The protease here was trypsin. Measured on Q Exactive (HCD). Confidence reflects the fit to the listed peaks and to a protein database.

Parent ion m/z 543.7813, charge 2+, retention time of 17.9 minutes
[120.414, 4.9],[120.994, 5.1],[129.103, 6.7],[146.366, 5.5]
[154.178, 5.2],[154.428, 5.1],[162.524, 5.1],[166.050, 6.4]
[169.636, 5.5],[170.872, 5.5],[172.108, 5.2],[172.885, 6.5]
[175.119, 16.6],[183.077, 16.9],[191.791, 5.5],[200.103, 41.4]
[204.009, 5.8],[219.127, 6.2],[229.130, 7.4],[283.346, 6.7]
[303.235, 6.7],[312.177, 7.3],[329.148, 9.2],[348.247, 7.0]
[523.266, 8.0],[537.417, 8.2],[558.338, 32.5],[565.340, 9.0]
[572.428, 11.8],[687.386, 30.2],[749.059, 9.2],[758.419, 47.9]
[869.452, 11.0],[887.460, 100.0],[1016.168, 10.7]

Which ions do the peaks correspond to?
175.119 (y1 +R), 558.338 (y5), 687.386 (y6 +E), 758.419 (y7 +A), 887.460 (y8 +E), 200.103 (b2 +AQ), 329.148 (b3 +E), 229.130 (y2-NH3), 869.452 (y8-H2O), 183.077 (b2-NH3), 172.108 (a2)

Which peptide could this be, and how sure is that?
1) AQEAEQALAR, probability 0.99

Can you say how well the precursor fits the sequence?
The expected m/z is 543.7805, making the error +1.4 ppm.

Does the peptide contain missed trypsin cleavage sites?
It has none.